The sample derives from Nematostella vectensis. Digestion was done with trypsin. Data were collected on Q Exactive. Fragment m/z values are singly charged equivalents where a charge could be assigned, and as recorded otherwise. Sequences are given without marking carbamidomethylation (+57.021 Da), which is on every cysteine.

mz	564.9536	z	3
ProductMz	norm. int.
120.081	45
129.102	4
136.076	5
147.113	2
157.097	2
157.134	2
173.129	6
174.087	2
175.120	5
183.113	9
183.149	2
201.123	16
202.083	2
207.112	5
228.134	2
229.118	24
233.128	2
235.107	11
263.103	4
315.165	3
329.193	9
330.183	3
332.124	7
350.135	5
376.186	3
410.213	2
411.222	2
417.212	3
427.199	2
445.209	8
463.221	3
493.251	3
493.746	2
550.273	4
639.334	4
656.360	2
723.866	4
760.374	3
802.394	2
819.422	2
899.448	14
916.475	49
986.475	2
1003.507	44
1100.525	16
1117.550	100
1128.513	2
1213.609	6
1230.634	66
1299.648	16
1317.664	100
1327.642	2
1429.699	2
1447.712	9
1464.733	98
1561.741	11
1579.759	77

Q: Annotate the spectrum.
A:
* 175.120 = y1 +R
* 329.193 = y3 +PG
* 656.360 = y7
* 819.422 = y8 +Y
* 410.213 = y8++
* 916.475 = y9 +P
* 1003.507 = y10 +S
* 1117.550 = y11 +N
* 1230.634 = y12 +L
* 1317.664 = y13 +S
* 1464.733 = y14 +F
* 1579.759 = y15 +D
* 229.118 = b2 +ID
* 376.186 = b3 +F
* 463.221 = b4 +S
* 639.334 = y7-NH3
* 802.394 = y8-NH3
* 899.448 = y9-NH3
* 986.475 = y10-NH3
* 493.251 = y10-H2O++
* 493.746 = y10-NH3++
* 1100.525 = y11-NH3
* 550.273 = y11-H2O++
* 1213.609 = y12-NH3
* 1299.648 = y13-H2O
* 1447.712 = y14-NH3
* 723.866 = y14-H2O++
* 1561.741 = y15-H2O
* 445.209 = b4-H2O
* 201.123 = a2
* 174.087 = internal-NS-CO
* 202.083 = internal-NS
* 207.112 = internal-FS-CO
* 228.134 = internal-LN
* 235.107 = internal-FS
* 263.103 = internal-DF
* 315.165 = internal-SLN
* 332.124 = internal-DFS-H2O
* 350.135 = internal-DFS
* 120.081 = Imm-F
* 136.076 = Imm-Y

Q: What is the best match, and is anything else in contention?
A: IDFSLNSPYGGGRPGR
Match confidence: 99%
Could also be: none

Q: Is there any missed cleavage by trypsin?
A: The peptide contains none.

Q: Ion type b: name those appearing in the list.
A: b2, b3 and b4.

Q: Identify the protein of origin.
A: Small ribosomal subunit protein uS4 (NEMVEDRAFT_v1g237468, A7SS49), residues 154 to 169 (other genes whose proteins hold it: 1).

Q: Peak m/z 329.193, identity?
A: m/z: 329.193 | Ion: y3 | Description: the last 3 residues (PGR), charge 1+